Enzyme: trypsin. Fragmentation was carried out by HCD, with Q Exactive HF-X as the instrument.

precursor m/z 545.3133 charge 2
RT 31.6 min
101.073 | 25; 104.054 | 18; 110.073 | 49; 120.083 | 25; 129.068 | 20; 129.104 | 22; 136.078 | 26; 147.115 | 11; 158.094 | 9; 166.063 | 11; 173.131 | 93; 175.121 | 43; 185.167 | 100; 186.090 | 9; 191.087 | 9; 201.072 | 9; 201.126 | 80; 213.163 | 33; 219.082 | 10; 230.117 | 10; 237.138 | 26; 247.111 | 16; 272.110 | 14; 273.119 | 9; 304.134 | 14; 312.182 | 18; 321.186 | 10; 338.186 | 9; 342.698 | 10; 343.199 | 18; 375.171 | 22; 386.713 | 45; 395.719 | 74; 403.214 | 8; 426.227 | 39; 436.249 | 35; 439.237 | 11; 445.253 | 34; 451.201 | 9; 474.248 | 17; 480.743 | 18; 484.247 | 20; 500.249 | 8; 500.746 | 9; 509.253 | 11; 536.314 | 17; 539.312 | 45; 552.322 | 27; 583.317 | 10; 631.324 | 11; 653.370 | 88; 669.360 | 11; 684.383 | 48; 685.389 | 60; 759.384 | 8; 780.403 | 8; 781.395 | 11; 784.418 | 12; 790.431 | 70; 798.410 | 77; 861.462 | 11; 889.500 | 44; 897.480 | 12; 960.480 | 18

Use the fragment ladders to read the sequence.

Since the precursor at m/z 545.3133 has charge 2+, its neutral mass is 1088.612 Da.

y ladder as read from the C-terminus, with water plus a proton (19.018) as the base:
y1 175.121: +156.103 = R
y2 338.186: +163.065 = Y
y3 439.237: +101.051 = T
y4 552.322: +113.085 = L/I
y5 653.370: +101.048 = T
y6 790.431: +137.061 = H
y7 889.500: +99.069 = V
End of the y ladder to MH+: 200.12 = a mass that would fit L/I + S, or T + V

These singly charged ions give only part of the sequence: [gap 200.12]VHTLTYR. I and L are not distinguished.

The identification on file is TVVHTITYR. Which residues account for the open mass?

200.12 Da is TV, whose residues add up to 200.116.
The whole peptide comes to 1088.598 Da, against 1088.612 measured.

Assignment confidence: confident, 99%
Annotation: imm H 110.07, imm Y 136.08, y1-NH3 158.09, a2 173.13, y1 175.12, b2 201.13, internal-VH 237.14, y2 338.19, y6-H2O++ 386.71, y6++ 395.72, y7-H2O++ 436.25, y3 439.24, y7++ 445.25, y4 552.32, y5 653.37, y6 790.43, y7 889.50